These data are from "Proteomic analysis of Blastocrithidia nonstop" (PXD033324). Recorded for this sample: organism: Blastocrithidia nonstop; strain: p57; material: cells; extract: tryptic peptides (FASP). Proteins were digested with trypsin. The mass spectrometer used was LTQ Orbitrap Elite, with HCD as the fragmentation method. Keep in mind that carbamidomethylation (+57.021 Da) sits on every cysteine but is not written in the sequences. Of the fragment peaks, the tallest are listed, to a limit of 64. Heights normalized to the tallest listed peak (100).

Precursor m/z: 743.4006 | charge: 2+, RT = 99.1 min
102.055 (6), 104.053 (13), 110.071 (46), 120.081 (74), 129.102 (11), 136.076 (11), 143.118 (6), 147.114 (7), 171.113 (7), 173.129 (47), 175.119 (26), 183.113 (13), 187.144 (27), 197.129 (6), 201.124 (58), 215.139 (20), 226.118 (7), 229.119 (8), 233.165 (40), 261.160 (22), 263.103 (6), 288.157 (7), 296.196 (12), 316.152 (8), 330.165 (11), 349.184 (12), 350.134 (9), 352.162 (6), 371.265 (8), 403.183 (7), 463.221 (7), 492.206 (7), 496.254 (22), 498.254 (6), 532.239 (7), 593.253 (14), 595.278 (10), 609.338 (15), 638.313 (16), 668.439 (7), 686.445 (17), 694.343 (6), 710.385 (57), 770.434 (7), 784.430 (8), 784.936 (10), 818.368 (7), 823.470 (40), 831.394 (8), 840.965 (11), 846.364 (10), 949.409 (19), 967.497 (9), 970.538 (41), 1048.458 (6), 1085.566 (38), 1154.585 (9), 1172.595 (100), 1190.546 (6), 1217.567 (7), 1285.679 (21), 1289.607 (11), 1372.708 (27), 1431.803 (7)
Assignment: ISISDFLTLFSSR
Reliability: confident, 99%
Modifications: none
Monoisotopic mass: 1484.7875 Da
Precursor error: -0.6 ppm
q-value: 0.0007
Neutral mass: 1484.787 Da
Order taken from the database: none
Assignments:
mz,ion
120.081,F immonium
173.129,a(2)
175.119,y(1)
183.113,b(2)-H2O
187.144,internal LT-CO
197.129,internal LT-H2O
201.124,b(2)
215.139,internal LT
233.165,internal FL-CO
261.160,internal FL
263.103,internal DF
288.157,internal SIS
296.196,b(3)-H2O
316.152,internal ISD
349.184,y(3)
350.134,internal SDF
403.183,internal SISD
463.221,internal ISDF
496.254,y(4)
498.254,b(5)-H2O
609.338,y(5)
710.385,y(6)
823.470,y(7)
970.538,y(8)
1085.566,y(9)
1154.585,y(10)-H2O
1172.595,y(10)
1285.679,y(11)
1372.708,y(12)